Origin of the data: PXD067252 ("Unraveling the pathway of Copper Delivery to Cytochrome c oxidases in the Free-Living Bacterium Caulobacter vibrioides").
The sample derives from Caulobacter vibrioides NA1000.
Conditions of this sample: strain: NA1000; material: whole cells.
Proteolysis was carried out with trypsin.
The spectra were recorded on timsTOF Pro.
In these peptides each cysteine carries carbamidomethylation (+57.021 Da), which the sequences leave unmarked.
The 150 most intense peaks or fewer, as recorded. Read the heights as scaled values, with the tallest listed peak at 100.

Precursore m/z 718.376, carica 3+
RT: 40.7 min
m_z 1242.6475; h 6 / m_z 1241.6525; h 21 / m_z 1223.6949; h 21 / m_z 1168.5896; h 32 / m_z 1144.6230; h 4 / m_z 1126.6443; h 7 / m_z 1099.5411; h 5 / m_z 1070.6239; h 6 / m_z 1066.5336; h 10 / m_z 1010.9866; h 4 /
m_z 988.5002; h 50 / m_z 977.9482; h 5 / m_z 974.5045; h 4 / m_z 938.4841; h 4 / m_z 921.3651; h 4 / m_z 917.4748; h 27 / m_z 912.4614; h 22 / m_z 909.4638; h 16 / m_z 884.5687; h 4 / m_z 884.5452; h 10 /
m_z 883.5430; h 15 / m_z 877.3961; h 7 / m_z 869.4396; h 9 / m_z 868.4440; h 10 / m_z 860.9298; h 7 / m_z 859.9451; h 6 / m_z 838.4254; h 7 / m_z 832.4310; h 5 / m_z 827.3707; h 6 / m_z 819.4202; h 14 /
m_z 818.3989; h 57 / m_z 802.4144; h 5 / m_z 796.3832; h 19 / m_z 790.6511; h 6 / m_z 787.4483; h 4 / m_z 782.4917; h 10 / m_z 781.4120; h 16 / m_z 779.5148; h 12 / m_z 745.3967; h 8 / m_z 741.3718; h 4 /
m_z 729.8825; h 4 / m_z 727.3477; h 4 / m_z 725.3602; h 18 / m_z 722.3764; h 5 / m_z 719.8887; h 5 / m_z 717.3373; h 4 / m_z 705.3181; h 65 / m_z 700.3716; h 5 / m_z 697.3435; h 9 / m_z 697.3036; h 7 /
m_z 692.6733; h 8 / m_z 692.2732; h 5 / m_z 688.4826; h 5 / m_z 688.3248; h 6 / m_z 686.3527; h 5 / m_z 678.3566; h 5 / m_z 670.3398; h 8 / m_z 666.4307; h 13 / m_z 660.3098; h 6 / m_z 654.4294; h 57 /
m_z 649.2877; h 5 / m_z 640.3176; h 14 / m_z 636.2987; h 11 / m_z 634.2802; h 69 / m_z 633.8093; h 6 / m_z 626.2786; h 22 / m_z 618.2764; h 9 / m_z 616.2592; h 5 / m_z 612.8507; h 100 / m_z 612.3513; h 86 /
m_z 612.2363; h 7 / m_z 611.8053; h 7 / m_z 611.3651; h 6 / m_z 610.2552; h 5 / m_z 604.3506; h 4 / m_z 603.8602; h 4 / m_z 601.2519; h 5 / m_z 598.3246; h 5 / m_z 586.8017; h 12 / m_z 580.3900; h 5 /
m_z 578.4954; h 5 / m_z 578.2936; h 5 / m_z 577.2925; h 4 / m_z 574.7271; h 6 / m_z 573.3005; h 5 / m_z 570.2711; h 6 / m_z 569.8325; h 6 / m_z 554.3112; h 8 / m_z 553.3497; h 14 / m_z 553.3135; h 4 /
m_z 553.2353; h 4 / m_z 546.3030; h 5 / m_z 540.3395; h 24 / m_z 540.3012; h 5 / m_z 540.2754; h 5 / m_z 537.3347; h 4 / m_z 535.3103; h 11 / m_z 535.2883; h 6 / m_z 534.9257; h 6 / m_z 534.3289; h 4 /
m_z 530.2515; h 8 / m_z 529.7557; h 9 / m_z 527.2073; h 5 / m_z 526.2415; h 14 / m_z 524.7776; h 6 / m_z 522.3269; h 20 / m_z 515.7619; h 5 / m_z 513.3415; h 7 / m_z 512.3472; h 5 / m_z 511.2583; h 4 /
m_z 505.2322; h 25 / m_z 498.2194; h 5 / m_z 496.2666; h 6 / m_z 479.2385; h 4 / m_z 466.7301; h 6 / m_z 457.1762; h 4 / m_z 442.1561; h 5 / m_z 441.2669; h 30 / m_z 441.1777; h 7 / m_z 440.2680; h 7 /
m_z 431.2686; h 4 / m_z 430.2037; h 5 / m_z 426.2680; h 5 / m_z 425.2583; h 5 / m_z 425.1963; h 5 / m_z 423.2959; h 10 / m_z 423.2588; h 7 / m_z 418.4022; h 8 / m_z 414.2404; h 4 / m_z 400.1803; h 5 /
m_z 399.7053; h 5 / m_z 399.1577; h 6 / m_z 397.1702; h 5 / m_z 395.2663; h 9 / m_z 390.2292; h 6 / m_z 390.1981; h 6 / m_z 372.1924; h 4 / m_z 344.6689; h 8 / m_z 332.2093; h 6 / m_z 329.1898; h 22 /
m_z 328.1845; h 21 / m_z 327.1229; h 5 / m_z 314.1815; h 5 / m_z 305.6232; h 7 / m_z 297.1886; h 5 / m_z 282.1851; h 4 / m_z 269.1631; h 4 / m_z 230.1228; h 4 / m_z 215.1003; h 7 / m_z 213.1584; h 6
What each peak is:
ion	m/z
y5	505.2322
y6 +E	634.2802
y7 +A	705.3181
y8 +L	818.3989
y9 +V	917.4748
y10 +A	988.5002
y13 +PGV	1241.6525
b3 +EVV	328.1845
b4 +L	441.2669
b5 +V	540.3395
b6 +A	611.3651
b9 +GDE	912.4614
b11 +PG	1066.5336
y4-H2O	372.1924
y6-H2O	616.2592
y11-H2O^2	535.2883
b4-H2O	423.2588
b5-H2O	522.3269
internal PGVAVL	537.3347
y13+i	1242.6475
Shortlist:
* EVVLVAGDEPGVAVLAEDSGAR (prob. 0.99)
Mods: none
Elemental formula: C92H153N25O34
Theoretical neutral mass: 2152.1012 Da
Matched intensity: 29%
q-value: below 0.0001
Protein: Glycosyltransferase involved in cell wall biogenesis (CCNA_01392, A0A0H3C6E9)
Species: Caulobacter vibrioides
Precursor neutral mass: 2152.106 Da
Order not shown by the fragments: E1-V3, G7-E9, P10-G11, D18-R22